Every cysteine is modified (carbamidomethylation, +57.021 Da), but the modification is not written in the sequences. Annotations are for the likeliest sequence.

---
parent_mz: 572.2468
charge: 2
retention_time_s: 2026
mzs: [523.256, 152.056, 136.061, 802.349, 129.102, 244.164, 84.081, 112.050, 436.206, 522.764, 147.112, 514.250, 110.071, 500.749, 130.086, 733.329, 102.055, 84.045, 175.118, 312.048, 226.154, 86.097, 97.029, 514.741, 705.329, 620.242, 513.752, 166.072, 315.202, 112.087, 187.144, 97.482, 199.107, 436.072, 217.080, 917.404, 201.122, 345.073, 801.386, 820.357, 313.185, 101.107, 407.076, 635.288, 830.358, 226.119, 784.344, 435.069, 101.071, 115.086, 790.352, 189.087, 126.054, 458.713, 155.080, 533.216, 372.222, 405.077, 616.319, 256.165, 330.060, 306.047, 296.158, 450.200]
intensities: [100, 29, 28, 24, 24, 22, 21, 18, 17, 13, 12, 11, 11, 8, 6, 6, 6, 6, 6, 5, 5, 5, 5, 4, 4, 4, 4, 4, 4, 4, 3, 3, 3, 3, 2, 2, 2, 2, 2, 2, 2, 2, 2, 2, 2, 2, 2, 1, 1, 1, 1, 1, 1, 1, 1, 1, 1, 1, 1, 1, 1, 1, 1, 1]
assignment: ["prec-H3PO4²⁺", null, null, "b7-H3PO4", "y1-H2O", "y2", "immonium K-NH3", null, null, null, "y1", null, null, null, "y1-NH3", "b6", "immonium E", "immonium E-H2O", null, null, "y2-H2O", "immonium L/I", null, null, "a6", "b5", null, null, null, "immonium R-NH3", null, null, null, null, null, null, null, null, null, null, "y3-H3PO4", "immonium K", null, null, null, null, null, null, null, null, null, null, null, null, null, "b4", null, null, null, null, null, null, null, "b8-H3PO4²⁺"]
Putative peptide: SRECSLS(ph)PK 0.99
Mods: phosphorylation on S7
Error: -0.1 ppm
Matched intensity: 54%

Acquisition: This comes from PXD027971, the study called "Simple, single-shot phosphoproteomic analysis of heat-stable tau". The study's record names Macaca mulatta and Rattus norvegicus. Digestion enzyme: trypsin. Measured on Q Exactive.